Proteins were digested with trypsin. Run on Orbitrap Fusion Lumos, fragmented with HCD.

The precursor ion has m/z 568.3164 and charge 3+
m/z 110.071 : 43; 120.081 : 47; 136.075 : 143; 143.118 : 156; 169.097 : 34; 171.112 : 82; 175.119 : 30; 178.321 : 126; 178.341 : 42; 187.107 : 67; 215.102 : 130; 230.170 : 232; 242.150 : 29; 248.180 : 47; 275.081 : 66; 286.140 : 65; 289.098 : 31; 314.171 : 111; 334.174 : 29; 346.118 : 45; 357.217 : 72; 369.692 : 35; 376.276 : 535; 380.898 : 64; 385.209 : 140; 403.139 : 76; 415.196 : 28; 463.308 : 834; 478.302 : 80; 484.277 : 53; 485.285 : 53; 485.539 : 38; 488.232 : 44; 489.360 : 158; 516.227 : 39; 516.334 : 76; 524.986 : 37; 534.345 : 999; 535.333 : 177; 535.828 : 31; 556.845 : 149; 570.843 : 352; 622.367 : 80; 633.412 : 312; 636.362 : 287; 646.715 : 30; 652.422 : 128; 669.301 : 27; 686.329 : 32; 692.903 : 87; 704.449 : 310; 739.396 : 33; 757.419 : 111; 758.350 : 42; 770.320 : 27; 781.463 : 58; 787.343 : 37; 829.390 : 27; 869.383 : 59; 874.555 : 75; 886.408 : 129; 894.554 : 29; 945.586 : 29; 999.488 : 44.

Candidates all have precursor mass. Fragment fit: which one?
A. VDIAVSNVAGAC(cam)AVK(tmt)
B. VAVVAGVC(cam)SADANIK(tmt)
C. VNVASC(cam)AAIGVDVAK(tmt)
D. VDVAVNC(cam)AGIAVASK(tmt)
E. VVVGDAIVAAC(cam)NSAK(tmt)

VDVAVNC(cam)AGIAVASK(tmt), choice D.

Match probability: 99%
Fragment assignments:
376.276: y1
463.308: y2
534.345: y3
633.412: y4
704.449: y5
874.555: y7
945.586: y8
215.102: b2
314.171: b3
385.209: b4
484.277: b5
758.350: b7
829.390: b8
886.408: b9
999.488: b10
516.334: y3-H2O
869.383: b9-NH3
187.107: a2
143.118: int. VA-CO
171.112: int. VA
242.150: int. AGI
275.081: int. NC(cam)
286.140: int. DVA
289.098: int. C(cam)AG
346.118: int. NC(cam)A
403.139: int. NC(cam)AG
230.170: tag ion